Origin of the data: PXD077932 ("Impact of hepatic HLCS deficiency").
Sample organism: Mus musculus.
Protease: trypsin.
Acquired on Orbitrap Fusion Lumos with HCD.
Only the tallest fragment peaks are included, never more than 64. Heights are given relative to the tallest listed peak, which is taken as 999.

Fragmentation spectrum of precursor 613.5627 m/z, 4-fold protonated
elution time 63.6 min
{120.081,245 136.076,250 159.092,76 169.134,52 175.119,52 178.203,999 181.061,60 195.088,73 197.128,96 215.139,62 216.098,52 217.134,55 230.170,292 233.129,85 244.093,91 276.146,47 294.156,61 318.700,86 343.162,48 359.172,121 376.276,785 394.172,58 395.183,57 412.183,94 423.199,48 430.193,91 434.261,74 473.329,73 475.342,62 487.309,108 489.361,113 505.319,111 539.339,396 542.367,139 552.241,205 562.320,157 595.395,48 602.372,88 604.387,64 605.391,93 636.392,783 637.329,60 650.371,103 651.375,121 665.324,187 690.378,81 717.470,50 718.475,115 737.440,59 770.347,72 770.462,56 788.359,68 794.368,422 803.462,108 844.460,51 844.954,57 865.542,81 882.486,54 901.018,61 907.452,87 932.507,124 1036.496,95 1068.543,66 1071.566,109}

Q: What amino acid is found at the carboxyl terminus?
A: K, that is, lysine.

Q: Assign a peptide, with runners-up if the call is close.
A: QDVSPFNVVAWHGNYTPYK(tmt)
Match confidence: 0.99

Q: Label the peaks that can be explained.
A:
376.276 y1
636.392 y3
539.339 y2
230.170 tag ion
136.076 immonium Y
120.081 immonium F
359.172 int. PFN
1071.566 y7
412.183 b4-H2O
430.193 b4
244.093 b2
318.700 y3^2
159.092 immonium W
770.347 b7-H2O
788.359 b7
737.440 y4
395.183 int. AWH
882.486 y5-H2O
216.098 a2
343.162 b3